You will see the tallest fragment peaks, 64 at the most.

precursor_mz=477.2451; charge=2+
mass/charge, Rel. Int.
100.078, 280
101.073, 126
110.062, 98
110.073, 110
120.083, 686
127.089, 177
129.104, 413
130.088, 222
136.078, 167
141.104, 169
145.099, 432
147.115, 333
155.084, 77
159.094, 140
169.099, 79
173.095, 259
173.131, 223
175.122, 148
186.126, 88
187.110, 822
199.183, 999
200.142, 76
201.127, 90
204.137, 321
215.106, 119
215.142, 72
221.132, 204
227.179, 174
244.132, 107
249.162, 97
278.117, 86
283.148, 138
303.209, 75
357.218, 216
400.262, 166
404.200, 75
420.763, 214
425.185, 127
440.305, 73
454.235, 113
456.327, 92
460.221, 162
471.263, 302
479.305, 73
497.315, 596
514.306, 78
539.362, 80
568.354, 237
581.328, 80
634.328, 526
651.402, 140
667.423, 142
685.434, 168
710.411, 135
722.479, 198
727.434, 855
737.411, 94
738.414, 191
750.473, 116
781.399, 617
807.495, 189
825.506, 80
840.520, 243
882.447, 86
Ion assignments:
F immonium	120.083
y(1)-H2O	129.104
y(1)-NH3	130.088
Y immonium	136.078
a(2)	145.099
y(1)	147.115
b(2)-H2O	155.084
b(2)	173.095
y(2)	244.132
y(3)	357.218
int(FYN)	425.185
y(4)-NH3	454.235
y(4)	471.263
y(5)	634.328
y(6)	781.399
y(7)	882.447
Peptide call: ATFYNIN[Ammonia-loss]K
Estimated confidence: 65%
Close rivals: ATFYN[Ammonia-loss]INK (confidence 5%)
The site of the modification is ambiguous.

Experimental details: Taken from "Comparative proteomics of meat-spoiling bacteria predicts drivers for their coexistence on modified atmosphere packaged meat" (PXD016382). Experimental condition: material: bacterial cells; medium: meat simulation medium; time: exponential growth phase. Proteins were cut into peptides with trypsin. Instrument and fragmentation method: Q Exactive HF-X, HCD.